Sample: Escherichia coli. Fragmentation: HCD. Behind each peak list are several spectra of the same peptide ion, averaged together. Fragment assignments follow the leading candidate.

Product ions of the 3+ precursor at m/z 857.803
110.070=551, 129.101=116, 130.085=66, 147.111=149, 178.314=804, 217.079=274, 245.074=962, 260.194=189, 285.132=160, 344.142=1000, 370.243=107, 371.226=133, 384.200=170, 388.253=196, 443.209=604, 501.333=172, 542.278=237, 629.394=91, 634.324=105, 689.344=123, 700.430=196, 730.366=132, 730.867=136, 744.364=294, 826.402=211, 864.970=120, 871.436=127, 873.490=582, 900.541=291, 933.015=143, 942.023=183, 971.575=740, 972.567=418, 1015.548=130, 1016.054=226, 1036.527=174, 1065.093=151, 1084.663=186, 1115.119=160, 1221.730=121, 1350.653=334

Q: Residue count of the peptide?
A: Its length is 23 residues.

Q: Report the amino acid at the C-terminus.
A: K, that is, lysine.

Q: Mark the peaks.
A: 147.11 -> y1+ +K, 260.19 -> y2+ +L, 388.25 -> y3+ +Q, 501.33 -> y4+ +I, 629.39 -> y5+ +Q, 700.43 -> y6+ +A, 900.54 -> y8+ +SI, 971.58 -> y9+ +A, 1084.66 -> y10+ +I, 1221.73 -> y11+ +H, 873.49 -> y16++, 942.02 -> y17++ +H, 1015.55 -> y18++ +F, 1065.09 -> y19++ +V, 245.07 -> b2+ +DE, 344.14 -> b3+ +V, 443.21 -> b4+ +V, 542.28 -> b5+ +V, 689.34 -> b6+ +F, 826.40 -> b7+ +H, 1036.53 -> b9+ +PL, 1350.65 -> b12+ +GEQ, 744.36 -> b13++ +H, 129.10 -> y1-H2O+, 130.09 -> y1-NH3+, 370.24 -> y3-H2O+, 371.23 -> y3-NH3+, 864.97 -> y16-NH3++, 933.02 -> y17-H2O++, 871.44 -> b16-NH3++, 217.08 -> a2+, 285.13 -> FH internal, 384.20 -> VFH internal, 110.07 -> Imm-H, 972.57 -> y9+ M+1, 1016.05 -> y18++ M+1

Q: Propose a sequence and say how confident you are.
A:
  DEVVVFHPLGEQHIASIAQIQLK [very strong, 99%]

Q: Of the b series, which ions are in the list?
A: b2, b3, b4, b5, b6, b7, b9, b12 and b13.

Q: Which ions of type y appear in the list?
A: y1, y2, y3, y4, y5, y6, y8, y9, y10, y11, y16, y17, y18 and y19.

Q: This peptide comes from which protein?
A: Chaperone protein ClpB (clpB, P63284), residues 758 to 780.